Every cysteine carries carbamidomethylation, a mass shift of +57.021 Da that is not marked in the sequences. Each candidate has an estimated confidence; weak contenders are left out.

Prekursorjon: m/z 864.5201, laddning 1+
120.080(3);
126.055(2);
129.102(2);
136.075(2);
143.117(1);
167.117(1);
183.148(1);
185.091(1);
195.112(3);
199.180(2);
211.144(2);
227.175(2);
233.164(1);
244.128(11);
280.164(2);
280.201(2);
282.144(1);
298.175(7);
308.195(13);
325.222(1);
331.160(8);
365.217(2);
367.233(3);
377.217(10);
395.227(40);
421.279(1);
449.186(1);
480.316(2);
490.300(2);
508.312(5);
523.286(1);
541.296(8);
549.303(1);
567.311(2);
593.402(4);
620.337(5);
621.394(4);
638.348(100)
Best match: LLPPLSPGA
Est. probability: 99%
Modified residues: none
Chemical formula: C41H69N9O11
Precursor error: +1.4 ppm
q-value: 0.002
Protein match: Matrix metalloproteinase-17 (MMP17, Q9ULZ9)
Protein positions: 585-593
Measured neutral mass: 863.513 Da
Peak identities: 167.117 (internal-PP-CO), 183.148 (internal-LP-CO), 185.091 (internal-SP), 195.112 (internal-PP), 199.180 (a2+), 211.144 (internal-LP), 227.175 (b2+), 244.128 (y3+), 280.164 (internal-PLS-H2O), 298.175 (internal-PLS), 308.195 (internal-LPP), 331.160 (y4+), 395.227 (internal-PPLS), 421.279 (b4+), 523.286 (y6-H2O+), 541.296 (y6+), 549.303 (internal-PPLSPG), 593.402 (a6+), 620.337 (y7-H2O+), 621.394 (b6+), 638.348 (y7+)

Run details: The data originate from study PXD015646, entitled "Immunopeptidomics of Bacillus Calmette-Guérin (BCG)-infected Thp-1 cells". Sample conditions: organism: Homo sapiens infected with Mycobacterium bovis BCG; strain: THP-1; material: macrophage-like cells (PMA-differentiated); treatment: infection with BCG-GFP; extract: HLA class I-bound peptides (W6/32 immunoprecipitation); fraction: pooled odd HPLC fractions. The peptides were not produced by a protease digestion step. Data were collected on Orbitrap Fusion Lumos.